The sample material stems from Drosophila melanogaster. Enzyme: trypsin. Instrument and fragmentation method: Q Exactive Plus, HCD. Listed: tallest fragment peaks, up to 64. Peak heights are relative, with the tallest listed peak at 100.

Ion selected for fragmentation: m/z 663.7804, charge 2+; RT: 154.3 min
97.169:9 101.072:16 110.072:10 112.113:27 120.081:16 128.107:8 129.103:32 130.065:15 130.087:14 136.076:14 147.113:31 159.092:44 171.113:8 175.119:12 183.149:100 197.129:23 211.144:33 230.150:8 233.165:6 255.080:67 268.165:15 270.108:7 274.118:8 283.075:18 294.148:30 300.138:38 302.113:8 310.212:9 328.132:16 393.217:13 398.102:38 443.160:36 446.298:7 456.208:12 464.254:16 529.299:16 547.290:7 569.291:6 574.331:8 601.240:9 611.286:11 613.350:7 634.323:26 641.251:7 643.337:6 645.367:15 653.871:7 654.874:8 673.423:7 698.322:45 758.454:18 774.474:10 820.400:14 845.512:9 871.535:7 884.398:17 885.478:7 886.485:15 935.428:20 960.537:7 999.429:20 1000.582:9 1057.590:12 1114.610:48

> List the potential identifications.
C[Nethylmaleimide]VDWSM[Oxidation]AVM[Oxidation]K (prob. 99%)

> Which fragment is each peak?
147.11 y1 | 294.15 y2 | 393.22 y3 | 464.25 y4 | 611.29 y5 | 698.32 y6 | 884.40 y7 | 999.43 y8 | 328.13 b2 | 443.16 b3 | 129.10 y1-H2O | 130.09 y1-NH3 | 230.15 y2-CH4SO | 547.29 y5-CH4SO | 634.32 y6-CH4SO | 820.40 y7-CH4SO | 935.43 y8-CH4SO | 300.14 a2 | 159.09 imm. W